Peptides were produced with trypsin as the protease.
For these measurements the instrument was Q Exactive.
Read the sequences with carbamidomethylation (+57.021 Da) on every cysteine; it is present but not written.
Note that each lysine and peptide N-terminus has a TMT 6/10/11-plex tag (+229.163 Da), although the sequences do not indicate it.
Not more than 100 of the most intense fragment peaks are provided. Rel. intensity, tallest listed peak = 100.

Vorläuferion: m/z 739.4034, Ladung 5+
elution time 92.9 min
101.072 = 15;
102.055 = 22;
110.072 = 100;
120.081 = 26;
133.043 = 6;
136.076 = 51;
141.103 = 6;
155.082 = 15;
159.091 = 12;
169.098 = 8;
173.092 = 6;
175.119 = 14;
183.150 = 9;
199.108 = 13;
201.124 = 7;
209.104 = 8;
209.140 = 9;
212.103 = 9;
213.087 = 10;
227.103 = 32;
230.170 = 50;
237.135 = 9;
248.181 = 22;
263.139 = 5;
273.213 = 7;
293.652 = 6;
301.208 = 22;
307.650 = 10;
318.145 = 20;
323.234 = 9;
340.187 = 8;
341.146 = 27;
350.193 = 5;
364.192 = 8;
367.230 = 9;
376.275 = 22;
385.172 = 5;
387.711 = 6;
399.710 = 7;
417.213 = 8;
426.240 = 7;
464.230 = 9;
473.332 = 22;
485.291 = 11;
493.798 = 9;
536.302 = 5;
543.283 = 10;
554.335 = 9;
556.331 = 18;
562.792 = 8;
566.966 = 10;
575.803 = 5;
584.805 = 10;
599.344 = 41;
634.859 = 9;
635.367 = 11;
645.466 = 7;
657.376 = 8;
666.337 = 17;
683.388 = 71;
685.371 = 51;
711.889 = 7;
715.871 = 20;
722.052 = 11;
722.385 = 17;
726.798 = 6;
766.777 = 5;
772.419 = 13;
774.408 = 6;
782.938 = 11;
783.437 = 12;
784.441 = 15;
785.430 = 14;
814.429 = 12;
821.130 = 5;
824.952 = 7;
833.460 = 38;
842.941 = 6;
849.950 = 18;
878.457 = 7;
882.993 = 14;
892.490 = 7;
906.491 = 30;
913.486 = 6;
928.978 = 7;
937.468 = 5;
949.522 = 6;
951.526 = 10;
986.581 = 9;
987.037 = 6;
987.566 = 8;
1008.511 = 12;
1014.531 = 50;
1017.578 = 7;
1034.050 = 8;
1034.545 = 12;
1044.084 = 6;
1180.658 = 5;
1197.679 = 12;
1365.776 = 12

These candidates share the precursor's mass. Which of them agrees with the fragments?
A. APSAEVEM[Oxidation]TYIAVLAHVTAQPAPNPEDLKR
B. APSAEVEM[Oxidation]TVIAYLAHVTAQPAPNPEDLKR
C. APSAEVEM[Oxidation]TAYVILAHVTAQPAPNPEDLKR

Final answer: C, APSAEVEM[Oxidation]TAYVILAHVTAQPAPNPEDLKR.

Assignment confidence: 99%
Fragment matches: {"immonium Q": 101.07, "immonium E": 102.06, "immonium H": 110.07, "immonium Y": 136.08, "int(PA-CO)": 141.10, "int(TA-H2O)": 155.08, "int(PA)": 169.10, "int(TA)": 173.09, "y1+": 175.12, "int(PE-CO)": 199.11, "int(VT)": 201.12, "int(AH)": 209.10, "int(HV-CO)": 209.14, "int(PN)": 212.10, "int(PE)": 227.10, "cleaved tag": 230.17, "int(HV)": 237.14, "int(YV)": 263.14, "a1+": 273.21, "b1+": 301.21, "y3++": 323.23, "int(NPE)": 341.15, "int(PSAE)": 385.17, "b3+": 485.29, "y6++": 493.80, "b4+": 556.33, "y8++": 599.34, "y9++": 634.86, "y3+": 645.47, "a5+": 657.38, "y10++": 683.39, "b5+": 685.37, "y19+++": 766.78, "y12++": 782.94, "y12++ 13C": 783.44, "b6+": 784.44, "y20+++": 821.13, "y13-NH3++": 824.95, "y13++": 833.46, "y14++": 882.99, "b7+": 913.49, "y15++": 951.53, "y6+": 986.58, "y16++": 987.04, "b17++": 1014.53, "y8-NH3+": 1180.66, "y8+": 1197.68, "y10+": 1365.78}